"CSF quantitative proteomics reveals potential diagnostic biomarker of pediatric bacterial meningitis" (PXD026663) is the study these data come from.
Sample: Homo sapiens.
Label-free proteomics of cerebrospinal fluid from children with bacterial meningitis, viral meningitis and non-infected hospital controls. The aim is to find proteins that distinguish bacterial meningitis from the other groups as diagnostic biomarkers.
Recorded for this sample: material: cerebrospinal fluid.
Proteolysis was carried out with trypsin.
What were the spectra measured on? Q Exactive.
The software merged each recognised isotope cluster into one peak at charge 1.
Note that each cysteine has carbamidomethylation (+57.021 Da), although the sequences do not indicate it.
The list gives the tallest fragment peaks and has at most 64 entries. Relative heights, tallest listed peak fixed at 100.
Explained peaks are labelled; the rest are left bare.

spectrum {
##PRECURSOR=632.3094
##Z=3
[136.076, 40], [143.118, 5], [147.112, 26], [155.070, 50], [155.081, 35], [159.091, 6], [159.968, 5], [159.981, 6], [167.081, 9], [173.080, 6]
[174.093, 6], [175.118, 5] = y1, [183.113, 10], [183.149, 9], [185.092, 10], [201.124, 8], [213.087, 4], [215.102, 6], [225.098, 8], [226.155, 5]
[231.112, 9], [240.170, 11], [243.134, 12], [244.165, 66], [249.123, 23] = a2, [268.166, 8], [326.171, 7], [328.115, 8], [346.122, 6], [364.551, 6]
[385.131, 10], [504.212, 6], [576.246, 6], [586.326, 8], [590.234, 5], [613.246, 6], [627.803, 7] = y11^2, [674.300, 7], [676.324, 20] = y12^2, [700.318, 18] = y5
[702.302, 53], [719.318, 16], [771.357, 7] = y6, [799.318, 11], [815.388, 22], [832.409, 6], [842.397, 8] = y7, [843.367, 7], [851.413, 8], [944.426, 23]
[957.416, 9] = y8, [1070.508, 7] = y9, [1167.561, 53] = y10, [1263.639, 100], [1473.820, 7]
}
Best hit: EFPGIPSPLDAAVECHR (0.99)
Formula: C83H127N23O26S; Calculated monoisotopic mass: 1893.9043 Da; Error: +1.1 ppm; Intensity explained: 19%; Backbone bonds with an ion: 9 of 16; Observed mass: 1893.906 Da; Order taken from the database: E1-I5, V13-H16